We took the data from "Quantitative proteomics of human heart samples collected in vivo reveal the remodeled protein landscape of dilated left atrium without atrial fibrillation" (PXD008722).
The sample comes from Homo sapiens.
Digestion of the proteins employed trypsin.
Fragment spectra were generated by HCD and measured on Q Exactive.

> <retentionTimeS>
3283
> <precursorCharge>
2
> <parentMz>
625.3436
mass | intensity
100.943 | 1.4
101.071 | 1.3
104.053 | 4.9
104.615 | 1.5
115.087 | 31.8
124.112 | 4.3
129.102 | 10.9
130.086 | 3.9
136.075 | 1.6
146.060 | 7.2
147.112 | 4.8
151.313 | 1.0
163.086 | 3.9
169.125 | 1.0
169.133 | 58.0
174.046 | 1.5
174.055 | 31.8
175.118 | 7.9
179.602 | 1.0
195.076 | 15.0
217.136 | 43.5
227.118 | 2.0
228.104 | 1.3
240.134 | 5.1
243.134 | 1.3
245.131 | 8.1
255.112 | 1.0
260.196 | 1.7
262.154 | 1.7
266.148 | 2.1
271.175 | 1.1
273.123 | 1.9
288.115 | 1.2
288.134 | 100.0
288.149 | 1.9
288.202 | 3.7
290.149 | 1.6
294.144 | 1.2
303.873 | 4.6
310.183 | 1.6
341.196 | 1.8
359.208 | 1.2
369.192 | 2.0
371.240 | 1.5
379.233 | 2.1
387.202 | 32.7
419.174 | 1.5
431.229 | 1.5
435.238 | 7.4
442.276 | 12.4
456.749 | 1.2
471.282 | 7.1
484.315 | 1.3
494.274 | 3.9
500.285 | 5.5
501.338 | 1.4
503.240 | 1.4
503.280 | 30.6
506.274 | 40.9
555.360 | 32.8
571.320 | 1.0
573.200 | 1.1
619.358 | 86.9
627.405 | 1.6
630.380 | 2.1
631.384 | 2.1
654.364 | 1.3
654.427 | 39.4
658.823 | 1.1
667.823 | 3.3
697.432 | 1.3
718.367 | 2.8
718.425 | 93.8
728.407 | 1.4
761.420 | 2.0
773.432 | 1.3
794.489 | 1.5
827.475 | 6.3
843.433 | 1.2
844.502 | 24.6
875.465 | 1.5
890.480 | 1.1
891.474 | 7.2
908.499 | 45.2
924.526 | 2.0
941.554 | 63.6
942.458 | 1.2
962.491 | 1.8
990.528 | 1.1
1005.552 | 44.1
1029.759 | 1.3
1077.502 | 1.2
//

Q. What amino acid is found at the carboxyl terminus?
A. R (arginine).

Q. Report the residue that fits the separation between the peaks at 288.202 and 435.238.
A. Spacing 147.036 -> methionine (M) with oxidation, residue mass 147.035.

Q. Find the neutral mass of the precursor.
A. The value is 1248.673 Da, the product of (m/z − 1.00728) and 2.

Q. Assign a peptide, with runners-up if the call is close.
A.
#1 LMPW(+3.99)VLAM(+15.99)IR: probable, 90%

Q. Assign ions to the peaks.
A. 288.13 (PW(+3.99) internal); 718.43 (y6); 619.36 (y5); 941.55 (y8-CH4SO); 908.50 (y7); 1005.55 (y8); 217.14 (a2); 506.27 (y4); 654.43 (y6-CH4SO); 555.36 (y5-CH4SO); 387.20 (PW(+3.99)V internal); 503.28 (y8 2+); 844.50 (y7-CH4SO); 442.28 (y4-CH4SO); 245.13 (b2); 175.12 (y1); 435.24 (y3); 891.47 (y7-NH3); 471.28 (y8-CH4SO 2+); 500.29 (PW(+3.99)VL internal); 104.05 (Imm-M); 288.20 (y2); 227.12 (b2-H2O); 262.15 (W(+3.99)V-CO internal); 290.15 (W(+3.99)V internal); 310.18 (y5 2+); 419.17 (MPW(+3.99) internal); 371.24 (y3-CH4SO); 431.23 (VLAM(+15.99) internal); 271.18 (y2-NH3); 571.32 (PW(+3.99)VLA internal)